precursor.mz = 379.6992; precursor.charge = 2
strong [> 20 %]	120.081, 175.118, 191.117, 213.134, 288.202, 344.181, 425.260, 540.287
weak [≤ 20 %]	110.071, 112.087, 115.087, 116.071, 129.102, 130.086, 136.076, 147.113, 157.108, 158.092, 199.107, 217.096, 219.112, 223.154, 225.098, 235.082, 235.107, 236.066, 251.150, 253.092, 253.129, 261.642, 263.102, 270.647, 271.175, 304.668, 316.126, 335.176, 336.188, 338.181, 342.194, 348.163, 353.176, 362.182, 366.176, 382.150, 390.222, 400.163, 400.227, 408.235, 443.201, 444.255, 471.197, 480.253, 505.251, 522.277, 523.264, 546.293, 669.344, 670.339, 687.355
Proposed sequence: AFDHIR
P(correct): 0.99
Alternatives: -
Modifications: none
Molecular formula: C34H51N11O9
Error: -4.3 ppm
Share of listed intensity explained: 87%
Source protein: Transketolase-like protein 1 (TKTL1, P51854)
Neutral mass: 757.384 Da
Residues whose order the peaks leave open: none
What each peak is:
- 110.071: immonium H
- 112.087: immonium R-NH3
- 120.081: immonium F
- 157.108: y1-H2O
- 158.092: y1-NH3
- 175.118: y1
- 191.117: a2
- 219.112: b2
- 223.154: internal HI-CO
- 225.098: internal DH-CO
- 235.107: internal FD-CO
- 251.150: internal HI
- 253.092: internal DH
- 261.642: y4-H2O 2+
- 263.102: internal FD
- 270.647: y4 2+
- 271.175: y2-NH3
- 288.202: y2
- 316.126: b3-H2O
- 335.176: y5-H2O 2+
- 344.181: y5 2+
- 366.176: internal DHI
- 400.163: internal FDH
- 408.235: y3-NH3
- 425.260: y3
- 443.201: a4
- 471.197: b4
- 522.277: y4-H2O
- 523.264: y4-NH3
- 540.287: y4
- 669.344: y5-H2O
- 687.355: y5

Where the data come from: Organism(s): Homo sapiens. Protease: trypsin. Fragment ions were generated by HCD.